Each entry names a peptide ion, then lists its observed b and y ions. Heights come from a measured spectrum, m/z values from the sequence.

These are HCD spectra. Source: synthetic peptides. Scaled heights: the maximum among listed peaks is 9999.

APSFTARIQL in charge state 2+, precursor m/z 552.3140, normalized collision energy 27
mz:132.102 | h:424 | ann:y1
mz:169.097 | h:2386 | ann:b2
mz:256.129 | h:1241 | ann:b3
mz:260.160 | h:469 | ann:y2
mz:366.195 | h:143 | ann:b7++
mz:373.245 | h:97 | ann:y3
mz:403.198 | h:536 | ann:b4
mz:422.737 | h:176 | ann:b8++
mz:424.753 | h:146 | ann:y7++
mz:486.767 | h:1908 | ann:b9++
mz:504.245 | h:363 | ann:b5
mz:516.795 | h:9999 | ann:y9++
mz:529.346 | h:551 | ann:y4
mz:575.282 | h:86 | ann:b6
mz:600.383 | h:1799 | ann:y5
mz:701.430 | h:5209 | ann:y6
mz:731.383 | h:425 | ann:b7
mz:844.468 | h:1008 | ann:b8
mz:848.499 | h:3152 | ann:y7
mz:935.531 | h:7885 | ann:y8
mz:972.526 | h:440 | ann:b9
mz:1032.584 | h:470 | ann:y9

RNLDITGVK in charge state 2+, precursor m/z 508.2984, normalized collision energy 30
mz:147.113 | h:9794 | ann:y1
mz:246.181 | h:1605 | ann:y2
mz:303.203 | h:2079 | ann:y3
mz:385.711 | h:303 | ann:b7++
mz:404.250 | h:1677 | ann:y4
mz:499.262 | h:6899 | ann:b4
mz:612.346 | h:2020 | ann:b5
mz:713.394 | h:1701 | ann:b6
mz:770.416 | h:9999 | ann:b7
mz:869.484 | h:6528 | ann:b8

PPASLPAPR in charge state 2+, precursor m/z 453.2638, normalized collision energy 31
mz:175.119 | h:514 | ann:y1
mz:195.113 | h:541 | ann:b2
mz:220.634 | h:165 | ann:y4++
mz:266.150 | h:485 | ann:b3
mz:272.172 | h:301 | ann:y2
mz:343.209 | h:162 | ann:y3
mz:353.182 | h:341 | ann:b4
mz:404.737 | h:9999 | ann:y8++
mz:440.262 | h:6498 | ann:y4
mz:466.266 | h:691 | ann:b5
mz:553.346 | h:910 | ann:y5
mz:634.356 | h:460 | ann:b7
mz:640.378 | h:3781 | ann:y6
mz:711.415 | h:4157 | ann:y7
mz:808.468 | h:9037 | ann:y8

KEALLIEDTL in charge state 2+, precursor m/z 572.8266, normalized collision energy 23
mz:132.102 | h:4299 | ann:y1
mz:233.150 | h:4294 | ann:y2
mz:258.145 | h:428 | ann:b2
mz:329.182 | h:680 | ann:b3
mz:334.721 | h:174 | ann:b6++
mz:348.177 | h:1510 | ann:y3
mz:399.242 | h:410 | ann:b7++
mz:442.266 | h:3017 | ann:b4
mz:456.755 | h:1149 | ann:b8++
mz:477.219 | h:3557 | ann:y4
mz:507.279 | h:6459 | ann:b9++
mz:555.350 | h:7328 | ann:b5
mz:590.303 | h:3564 | ann:y5
mz:668.434 | h:9999 | ann:b6
mz:703.387 | h:1300 | ann:y6
mz:797.477 | h:3706 | ann:b7
mz:816.471 | h:385 | ann:y7
mz:887.508 | h:138 | ann:y8
mz:912.504 | h:5986 | ann:b8
mz:1013.551 | h:6142 | ann:b9

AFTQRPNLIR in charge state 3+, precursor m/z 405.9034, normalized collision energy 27
mz:175.119 | h:467 | ann:y1
mz:219.113 | h:504 | ann:b2
mz:288.203 | h:62 | ann:y2
mz:306.695 | h:53 | ann:y5++
mz:320.160 | h:39 | ann:b3
mz:351.190 | h:9 | ann:b6++
mz:384.746 | h:328 | ann:y6++
mz:401.287 | h:46 | ann:y3
mz:448.775 | h:1531 | ann:y7++
mz:499.299 | h:9999 | ann:y8++
mz:515.330 | h:28 | ann:y4
mz:572.833 | h:1343 | ann:y9++
mz:604.320 | h:12 | ann:b5
mz:612.383 | h:425 | ann:y5

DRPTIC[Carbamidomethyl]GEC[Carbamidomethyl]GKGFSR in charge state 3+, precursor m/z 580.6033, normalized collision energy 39
mz:175.119 | h:9999 | ann:y1
mz:272.135 | h:1247 | ann:b2
mz:326.182 | h:1068 | ann:y6++
mz:406.198 | h:1437 | ann:y7++
mz:409.219 | h:1402 | ann:y3
mz:466.241 | h:7597 | ann:y4
mz:470.236 | h:3696 | ann:b4
mz:579.245 | h:1590 | ann:y10++
mz:583.320 | h:2030 | ann:b5
mz:651.357 | h:4611 | ann:y6
mz:686.311 | h:1188 | ann:y12++
mz:743.350 | h:1339 | ann:b6
mz:800.372 | h:2602 | ann:b7
mz:811.388 | h:1806 | ann:y7
mz:929.415 | h:2181 | ann:b8
mz:997.452 | h:1356 | ann:y9
mz:1146.467 | h:1063 | ann:b10
mz:1157.483 | h:1484 | ann:y10
mz:1270.567 | h:1409 | ann:y11

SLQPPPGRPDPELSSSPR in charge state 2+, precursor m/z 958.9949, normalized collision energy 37
mz:175.119 | h:243 | ann:y1
mz:201.123 | h:488 | ann:b2
mz:272.172 | h:592 | ann:y2
mz:329.182 | h:447 | ann:b3
mz:359.204 | h:122 | ann:y3
mz:426.235 | h:61 | ann:b4
mz:446.236 | h:109 | ann:y4
mz:523.275 | h:66 | ann:b10++
mz:523.287 | h:66 | ann:b5
mz:533.268 | h:216 | ann:y5
mz:646.352 | h:1033 | ann:y6
mz:697.855 | h:93 | ann:y13++
mz:746.381 | h:202 | ann:y14++
mz:794.908 | h:1883 | ann:y15++
mz:833.463 | h:316 | ann:b8
mz:858.937 | h:115 | ann:y16++
mz:872.447 | h:9999 | ann:y8
mz:1045.542 | h:7309 | ann:b10
mz:1084.527 | h:768 | ann:y10
mz:1271.638 | h:357 | ann:b12